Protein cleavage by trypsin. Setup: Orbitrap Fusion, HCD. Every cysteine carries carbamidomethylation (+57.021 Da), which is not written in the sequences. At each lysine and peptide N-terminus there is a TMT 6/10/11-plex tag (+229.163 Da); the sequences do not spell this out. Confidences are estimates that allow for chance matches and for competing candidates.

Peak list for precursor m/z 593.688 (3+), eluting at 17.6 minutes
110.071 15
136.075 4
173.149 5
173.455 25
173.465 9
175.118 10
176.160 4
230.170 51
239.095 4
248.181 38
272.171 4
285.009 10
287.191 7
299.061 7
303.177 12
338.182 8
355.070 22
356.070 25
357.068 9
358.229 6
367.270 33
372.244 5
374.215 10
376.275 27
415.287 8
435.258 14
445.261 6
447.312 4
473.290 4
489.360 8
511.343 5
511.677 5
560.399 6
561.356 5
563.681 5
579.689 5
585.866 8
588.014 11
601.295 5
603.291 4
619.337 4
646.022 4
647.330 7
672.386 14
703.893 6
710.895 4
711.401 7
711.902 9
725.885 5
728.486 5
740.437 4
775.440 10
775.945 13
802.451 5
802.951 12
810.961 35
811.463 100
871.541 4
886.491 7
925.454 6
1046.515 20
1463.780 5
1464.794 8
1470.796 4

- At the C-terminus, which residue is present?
  Lysine (K).

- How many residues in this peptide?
  10 residues.

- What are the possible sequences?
  1. GASLNVCDKK (secure)

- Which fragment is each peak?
  376.275 = y1, 367.270 = y2(2+), 287.191 = b1, 358.229 = b2, 445.261 = b3, 672.386 = b5, 1046.515 = b8, 588.014 = parent-NH3(3+), 230.170 = intact tag

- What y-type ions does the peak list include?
  y1 and y2.

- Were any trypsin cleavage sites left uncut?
  Number missed: 1, directly after K9.

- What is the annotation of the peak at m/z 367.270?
  The signal at m/z 367.270 is annotated y2(2+): the last 2 residues (KK), charge 2+.